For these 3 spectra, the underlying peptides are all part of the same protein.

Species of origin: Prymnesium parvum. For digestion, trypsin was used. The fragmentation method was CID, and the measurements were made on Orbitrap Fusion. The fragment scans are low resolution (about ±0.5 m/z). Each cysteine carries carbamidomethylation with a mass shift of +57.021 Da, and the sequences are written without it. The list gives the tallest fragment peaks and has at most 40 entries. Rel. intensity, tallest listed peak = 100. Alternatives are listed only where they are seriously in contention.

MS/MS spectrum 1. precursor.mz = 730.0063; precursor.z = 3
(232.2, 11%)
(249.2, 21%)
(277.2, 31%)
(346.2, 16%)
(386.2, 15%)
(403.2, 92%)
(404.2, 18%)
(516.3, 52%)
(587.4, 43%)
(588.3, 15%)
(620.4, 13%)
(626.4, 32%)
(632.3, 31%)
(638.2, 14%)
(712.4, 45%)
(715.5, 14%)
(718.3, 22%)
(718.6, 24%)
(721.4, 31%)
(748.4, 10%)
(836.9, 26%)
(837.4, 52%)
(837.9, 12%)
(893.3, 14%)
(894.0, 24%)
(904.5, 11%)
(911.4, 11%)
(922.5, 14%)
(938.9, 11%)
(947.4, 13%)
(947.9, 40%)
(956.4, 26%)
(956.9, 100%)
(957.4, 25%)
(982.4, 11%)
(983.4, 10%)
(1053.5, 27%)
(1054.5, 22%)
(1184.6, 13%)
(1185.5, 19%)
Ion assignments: 403.2 y4; 516.3 y5; 587.4 y6; 277.2 b2; 1053.5 b9; 836.9 b15²⁺; 956.4 y18²⁺; 1054.5 b9 isotope; 249.2 a2; 404.2 y4 isotope; 346.2 y3; 588.3 y6 isotope; 386.2 y4-NH3; 893.3 b7-H2O or b16²⁺; 715.5 y7; 1184.6 b10; 911.4 b7; 982.4 b8; 232.2 y2; 748.4 b6
Proposed sequence: YLPNMEYAAMTSTQALGNGR [0.99]

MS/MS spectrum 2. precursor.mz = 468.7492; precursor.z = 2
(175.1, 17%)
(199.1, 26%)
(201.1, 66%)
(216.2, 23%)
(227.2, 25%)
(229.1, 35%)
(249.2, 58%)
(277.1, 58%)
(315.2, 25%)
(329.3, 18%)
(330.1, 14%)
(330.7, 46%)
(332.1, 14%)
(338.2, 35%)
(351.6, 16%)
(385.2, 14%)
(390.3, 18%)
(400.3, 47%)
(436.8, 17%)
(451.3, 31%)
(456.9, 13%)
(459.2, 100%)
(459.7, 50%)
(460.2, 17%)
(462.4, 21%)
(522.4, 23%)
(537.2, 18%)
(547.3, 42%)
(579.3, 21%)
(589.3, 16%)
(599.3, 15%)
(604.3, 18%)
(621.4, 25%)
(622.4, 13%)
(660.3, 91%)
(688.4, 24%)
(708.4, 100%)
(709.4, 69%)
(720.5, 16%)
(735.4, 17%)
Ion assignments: 660.3 y6; 201.1 y4²⁺; 277.1 b2; 249.2 a2; 459.7 p-H2O²⁺; 400.3 y4; 330.7 y6²⁺; 547.3 y5; 537.2 b4; 329.3 y3; 390.3 b3; 175.1 y1
Proposed sequence: YLLM(ox)APGR [0.99]

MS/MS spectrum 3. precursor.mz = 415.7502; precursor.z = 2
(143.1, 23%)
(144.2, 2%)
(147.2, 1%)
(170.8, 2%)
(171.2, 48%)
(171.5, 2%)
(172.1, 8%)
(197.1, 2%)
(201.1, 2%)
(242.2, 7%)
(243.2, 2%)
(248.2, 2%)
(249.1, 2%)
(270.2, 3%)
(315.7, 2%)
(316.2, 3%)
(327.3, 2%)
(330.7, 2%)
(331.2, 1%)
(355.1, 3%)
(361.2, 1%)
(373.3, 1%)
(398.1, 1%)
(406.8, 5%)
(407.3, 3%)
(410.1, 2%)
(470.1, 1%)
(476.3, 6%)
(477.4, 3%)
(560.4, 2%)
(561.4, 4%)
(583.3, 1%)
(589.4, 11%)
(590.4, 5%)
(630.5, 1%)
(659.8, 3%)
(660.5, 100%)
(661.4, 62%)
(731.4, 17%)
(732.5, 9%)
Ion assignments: 660.5 y6; 171.2 b2; 143.1 a2; 731.4 y7; 589.4 y5; 732.5 y7 isotope; 242.2 b3; 476.3 y4; 406.8 p-H2O²⁺; 590.4 y5 isotope; 355.1 b4; 248.2 y2; 361.2 y3; 147.2 y1; 583.3 b6
Proposed sequence: VAALDLTK [0.99]

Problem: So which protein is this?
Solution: Pyruvate phosphate dikinase AMP/ATP-binding domain-containing protein (AB1Y20_016563, A0AB34IA73).

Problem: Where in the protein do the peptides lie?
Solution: VAALDLTK (759-766), YLPNMEYAAMTSTQALGNGR (911-930), YLLMAPGR (971-978).

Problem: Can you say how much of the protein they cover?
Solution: They cover 36 of 1113 residues (3%).